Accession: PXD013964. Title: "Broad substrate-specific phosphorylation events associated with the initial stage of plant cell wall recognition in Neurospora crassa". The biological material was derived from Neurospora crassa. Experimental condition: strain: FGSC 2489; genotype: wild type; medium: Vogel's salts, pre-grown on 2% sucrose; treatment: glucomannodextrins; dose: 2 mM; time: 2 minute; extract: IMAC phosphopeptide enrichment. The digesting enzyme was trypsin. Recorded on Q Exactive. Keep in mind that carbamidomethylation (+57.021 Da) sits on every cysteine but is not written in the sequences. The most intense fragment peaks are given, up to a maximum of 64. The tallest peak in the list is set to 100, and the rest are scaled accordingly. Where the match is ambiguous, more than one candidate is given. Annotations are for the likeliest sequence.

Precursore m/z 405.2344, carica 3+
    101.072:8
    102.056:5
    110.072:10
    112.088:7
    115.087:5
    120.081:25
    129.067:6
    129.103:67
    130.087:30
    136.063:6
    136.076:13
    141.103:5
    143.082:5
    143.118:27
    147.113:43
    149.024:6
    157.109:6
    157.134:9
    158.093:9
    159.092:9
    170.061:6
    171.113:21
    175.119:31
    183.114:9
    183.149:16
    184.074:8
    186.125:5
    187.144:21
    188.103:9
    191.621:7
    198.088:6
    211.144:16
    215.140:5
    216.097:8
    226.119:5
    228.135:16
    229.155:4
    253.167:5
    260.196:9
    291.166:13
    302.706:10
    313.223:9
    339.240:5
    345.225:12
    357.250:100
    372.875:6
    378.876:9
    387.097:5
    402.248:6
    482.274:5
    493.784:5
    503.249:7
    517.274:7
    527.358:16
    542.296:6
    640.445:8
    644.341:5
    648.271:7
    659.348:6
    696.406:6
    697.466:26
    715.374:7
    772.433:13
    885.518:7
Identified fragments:
- 147.113: y1
- 291.166: y3
- 503.249: y5
- 659.348: y6
- 772.433: y7
- 885.518: y8
- 493.784: y9++
- 228.135: b2
- 129.103: y1-H2O
- 130.087: y1-NH3
- 542.296: y10-NH3++
- 112.088: immonium R-NH3
Possible sequences: {"INTLIRPDGSK": "near certain"}
Error: -1.0 ppm; Intensity explained: 27%; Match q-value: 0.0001; Protein: 60S ribosomal protein L25 (NCU06226, Q7SBS9)